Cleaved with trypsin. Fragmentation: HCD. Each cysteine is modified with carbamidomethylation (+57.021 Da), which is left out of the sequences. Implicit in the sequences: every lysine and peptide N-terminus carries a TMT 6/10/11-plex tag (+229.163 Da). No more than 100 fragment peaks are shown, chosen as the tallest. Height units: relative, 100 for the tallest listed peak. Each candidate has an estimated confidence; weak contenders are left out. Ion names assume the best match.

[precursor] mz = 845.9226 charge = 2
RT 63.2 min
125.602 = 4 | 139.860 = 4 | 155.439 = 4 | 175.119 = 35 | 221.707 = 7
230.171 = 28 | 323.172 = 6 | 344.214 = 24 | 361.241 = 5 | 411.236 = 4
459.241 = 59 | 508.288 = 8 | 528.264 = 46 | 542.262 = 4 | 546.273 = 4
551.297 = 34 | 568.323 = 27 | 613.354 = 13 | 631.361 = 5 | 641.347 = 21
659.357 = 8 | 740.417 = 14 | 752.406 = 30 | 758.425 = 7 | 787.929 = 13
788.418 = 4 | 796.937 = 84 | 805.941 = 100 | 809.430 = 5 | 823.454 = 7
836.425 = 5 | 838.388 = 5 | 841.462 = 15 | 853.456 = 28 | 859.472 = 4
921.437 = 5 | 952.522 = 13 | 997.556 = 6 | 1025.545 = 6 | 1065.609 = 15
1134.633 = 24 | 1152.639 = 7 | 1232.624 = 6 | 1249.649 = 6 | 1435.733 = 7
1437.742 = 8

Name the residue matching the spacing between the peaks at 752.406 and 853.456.
The gap is 101.050, which matches threonine (T), residue mass 101.048.

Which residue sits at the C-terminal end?
R (arginine).

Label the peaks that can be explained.
175.12 y1 +R; 568.32 y5; 752.41 y7 +PS; 853.46 y8 +T; 952.52 y9 +V; 1065.61 y10 +I; 344.21 b1 +N; 459.24 b2 +D; 838.39 b5 +S(+79.97)IV; 551.30 y5-NH3; 836.43 y8-NH3; 1134.63 y11-H3PO4; 1249.65 y12-H3PO4; 528.26 b3-H3PO4; 641.35 b4-H3PO4; 740.42 b5-H3PO4; 841.46 b6-H3PO4; 921.44 b6-H2O; 1025.55 b8-H3PO4; 796.94 precursor-H3PO4++; 323.17 internal PPQ; 230.17 whole tag

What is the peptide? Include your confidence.
1. NDS(+79.97)IVTPSPPQAR | 99%